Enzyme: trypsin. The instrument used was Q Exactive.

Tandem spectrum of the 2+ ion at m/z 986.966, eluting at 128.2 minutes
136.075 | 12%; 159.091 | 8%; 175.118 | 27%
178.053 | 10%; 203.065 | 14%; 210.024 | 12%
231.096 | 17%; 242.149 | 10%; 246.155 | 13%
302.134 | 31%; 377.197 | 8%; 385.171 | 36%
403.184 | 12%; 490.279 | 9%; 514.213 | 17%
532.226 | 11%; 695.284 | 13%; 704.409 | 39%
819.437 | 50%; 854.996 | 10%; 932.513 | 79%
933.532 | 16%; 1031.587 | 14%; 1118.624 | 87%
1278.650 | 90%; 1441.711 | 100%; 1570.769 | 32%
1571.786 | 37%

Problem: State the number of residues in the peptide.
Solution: Residue count: 17.

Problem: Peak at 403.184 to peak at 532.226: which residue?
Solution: Gap: 129.042 | Match: glutamate (E) | Residue mass: 129.043

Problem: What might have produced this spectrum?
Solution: SDVTEYC(+57.02)SVLDTLLMAR
Estimated confidence: probable, 90%

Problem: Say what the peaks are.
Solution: Imm-Y = 136.075 | y1 = 175.118 | b2 = 203.065 | int TE = 231.096 | y2 = 246.155 | b3 = 302.134 | y3 = 377.197 | b4-H2O = 385.171 | b4 = 403.184 | y4 = 490.279 | b5-H2O = 514.213 | b5 = 532.226 | b6 = 695.284 | y6 = 704.409 | y7 = 819.437 | y8 = 932.513 | y9 = 1031.587 | y10 = 1118.624 | y11 = 1278.650 | y12 = 1441.711 | y13 = 1570.769

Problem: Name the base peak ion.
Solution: The signal at m/z 1441.711 is annotated y12: the last 12 residues (YCSVLDTLLMAR), charge 1+.

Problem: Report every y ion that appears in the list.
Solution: y1, y2, y3, y4, y6, y7, y8, y9, y10, y11, y12 and y13.

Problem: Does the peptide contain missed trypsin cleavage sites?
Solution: No missed sites.